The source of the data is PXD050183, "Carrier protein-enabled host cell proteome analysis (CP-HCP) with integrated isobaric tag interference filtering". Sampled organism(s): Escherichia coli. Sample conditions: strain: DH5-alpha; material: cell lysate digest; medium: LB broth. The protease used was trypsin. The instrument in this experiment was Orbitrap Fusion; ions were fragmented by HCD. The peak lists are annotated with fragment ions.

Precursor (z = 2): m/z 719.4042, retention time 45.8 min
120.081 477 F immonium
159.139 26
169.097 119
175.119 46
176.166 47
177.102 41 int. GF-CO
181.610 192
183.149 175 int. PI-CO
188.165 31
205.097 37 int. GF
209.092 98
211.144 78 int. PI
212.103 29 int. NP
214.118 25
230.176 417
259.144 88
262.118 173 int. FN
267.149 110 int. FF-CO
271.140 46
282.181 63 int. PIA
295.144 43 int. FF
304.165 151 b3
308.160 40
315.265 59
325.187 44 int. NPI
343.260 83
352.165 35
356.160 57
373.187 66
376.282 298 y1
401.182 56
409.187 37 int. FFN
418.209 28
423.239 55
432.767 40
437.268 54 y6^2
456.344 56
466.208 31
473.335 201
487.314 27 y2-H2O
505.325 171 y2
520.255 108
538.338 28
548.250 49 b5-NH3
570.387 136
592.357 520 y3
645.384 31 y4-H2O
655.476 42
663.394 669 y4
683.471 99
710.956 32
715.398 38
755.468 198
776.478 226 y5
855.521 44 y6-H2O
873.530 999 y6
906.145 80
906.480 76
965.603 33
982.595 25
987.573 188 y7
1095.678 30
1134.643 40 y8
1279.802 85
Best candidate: VGFFNPIASEK[TMT6plex] (99%)
Modified residues: a TMT 6/10/11-plex tag on K11; Elemental formula: C65[13C]4H105N14[15N]O18; Calculated monoisotopic mass: 1436.7867 Da